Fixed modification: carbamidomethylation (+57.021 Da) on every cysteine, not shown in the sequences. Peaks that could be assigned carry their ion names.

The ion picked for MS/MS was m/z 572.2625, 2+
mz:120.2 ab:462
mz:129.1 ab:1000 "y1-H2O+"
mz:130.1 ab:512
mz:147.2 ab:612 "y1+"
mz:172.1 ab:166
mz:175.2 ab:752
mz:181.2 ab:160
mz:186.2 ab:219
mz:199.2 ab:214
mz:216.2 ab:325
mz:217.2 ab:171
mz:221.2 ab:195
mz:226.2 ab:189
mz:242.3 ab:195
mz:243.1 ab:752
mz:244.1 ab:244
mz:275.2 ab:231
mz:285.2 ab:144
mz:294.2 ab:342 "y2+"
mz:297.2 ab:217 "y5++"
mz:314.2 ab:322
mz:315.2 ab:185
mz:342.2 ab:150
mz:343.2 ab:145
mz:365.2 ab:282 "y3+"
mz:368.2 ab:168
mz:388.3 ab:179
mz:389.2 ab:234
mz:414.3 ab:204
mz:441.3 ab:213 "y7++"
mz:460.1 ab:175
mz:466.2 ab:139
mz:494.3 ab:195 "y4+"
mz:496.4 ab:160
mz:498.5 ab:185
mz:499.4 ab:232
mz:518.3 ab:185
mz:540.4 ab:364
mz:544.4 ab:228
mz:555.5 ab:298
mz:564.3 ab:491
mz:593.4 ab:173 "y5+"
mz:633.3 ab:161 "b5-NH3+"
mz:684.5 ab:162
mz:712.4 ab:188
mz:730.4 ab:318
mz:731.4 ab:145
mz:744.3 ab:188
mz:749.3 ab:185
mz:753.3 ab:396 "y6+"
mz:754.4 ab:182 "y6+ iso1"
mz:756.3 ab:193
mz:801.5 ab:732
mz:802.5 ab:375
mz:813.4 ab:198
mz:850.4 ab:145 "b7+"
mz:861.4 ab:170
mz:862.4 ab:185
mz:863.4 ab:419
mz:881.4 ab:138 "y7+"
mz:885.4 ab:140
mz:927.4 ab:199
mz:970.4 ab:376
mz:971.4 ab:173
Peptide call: M[Oxidation]DKCVEAFK, probability 99%
Calculated monoisotopic mass: 1142.5100 Da; Precursor mass error: +0.4 ppm; Cleavages seen: 7 of 8; Taxon: Escherichia coli; Observed mass: 1142.510 Da

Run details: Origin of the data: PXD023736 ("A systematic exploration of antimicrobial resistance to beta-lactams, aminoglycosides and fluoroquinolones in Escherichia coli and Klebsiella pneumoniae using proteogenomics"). organism=Escherichia coli. Experimental condition: material: cell pellet; medium: Mueller-Hinton II broth; time: overnight culture. Digestion was done with trypsin. Spectra were recorded on Orbitrap Fusion Lumos using HCD fragmentation. Fragment m/z values are accurate only to about 0.5.